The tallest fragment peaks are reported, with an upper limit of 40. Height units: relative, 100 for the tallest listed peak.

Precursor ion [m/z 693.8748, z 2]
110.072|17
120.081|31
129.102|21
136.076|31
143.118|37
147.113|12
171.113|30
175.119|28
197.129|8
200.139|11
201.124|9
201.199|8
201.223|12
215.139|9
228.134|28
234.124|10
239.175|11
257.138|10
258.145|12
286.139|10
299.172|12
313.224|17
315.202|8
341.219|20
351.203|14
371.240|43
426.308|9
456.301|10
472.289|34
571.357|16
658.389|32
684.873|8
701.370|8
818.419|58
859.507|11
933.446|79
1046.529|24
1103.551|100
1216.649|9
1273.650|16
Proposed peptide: IGIGLDC[Carbamidomethyl]SVTPVR (0.99)
Formula: C59H103N17O19S | Calculated mass: 1385.7337 Da | Precursor error: +1.0 ppm | Bond coverage: 11 of 12 | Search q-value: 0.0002 | From protein: Selenide, water dikinase (GEV33_007079, A0A8J6HJZ6) | Location: 95-107 | Species: Tenebrio molitor
Ion assignments: a2 (143.118); b2 (171.113); y1 (175.119); int PV (197.129); int VT (201.124); int GIG (228.134); int GLD (286.139); a4 (313.224); b4 (341.219); y3 (371.240); y4 (472.289); y5 (571.357); y6 (658.389); precursor-H2O 2+ (684.873); y7 (818.419); y8 (933.446); y9 (1046.529); y10 (1103.551); y12 (1273.650)

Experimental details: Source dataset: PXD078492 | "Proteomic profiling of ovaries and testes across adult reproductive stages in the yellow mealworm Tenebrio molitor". The sample was taken from Tenebrio molitor. Experimental condition: material: ovary; time: 1 days post-eclosion. For digestion, trypsin was used. Instrument = Q Exactive HF; fragmentation = HCD.